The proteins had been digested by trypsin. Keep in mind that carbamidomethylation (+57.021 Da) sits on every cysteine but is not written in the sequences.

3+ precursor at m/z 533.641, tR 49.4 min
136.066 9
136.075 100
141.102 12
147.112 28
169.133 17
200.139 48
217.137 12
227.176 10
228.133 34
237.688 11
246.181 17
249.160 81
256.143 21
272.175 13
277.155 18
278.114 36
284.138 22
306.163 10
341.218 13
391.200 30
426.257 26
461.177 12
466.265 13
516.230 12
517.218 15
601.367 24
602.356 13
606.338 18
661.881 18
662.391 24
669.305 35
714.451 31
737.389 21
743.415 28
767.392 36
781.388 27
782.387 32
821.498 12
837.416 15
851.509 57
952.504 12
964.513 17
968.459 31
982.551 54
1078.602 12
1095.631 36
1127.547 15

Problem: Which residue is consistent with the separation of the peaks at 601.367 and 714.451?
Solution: The residue mass of leucine or isoleucine (L/I) is 113.084, which matches the gap of 113.084.

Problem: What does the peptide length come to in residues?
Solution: The peptide is 13 residues long.

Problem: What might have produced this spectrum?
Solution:
1) IYNILMHINQIVK	confident, 99%

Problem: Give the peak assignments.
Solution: 136.075 [immonium Y], 147.112 [y_1], 200.139 [internal-NI-CO], 227.176 [internal-IL], 228.133 [internal-NI], 246.181 [y_2], 249.160 [a_2], 277.155 [b_2], 278.114 [internal-YN], 341.218 [internal-NIL], 391.200 [b_3], 426.257 [y_7++], 601.367 [y_5], 661.881 [y_11++], 714.451 [y_6], 743.415 [y_12++], 851.509 [y_7], 982.551 [y_8], 1078.602 [y_9-NH3], 1095.631 [y_9]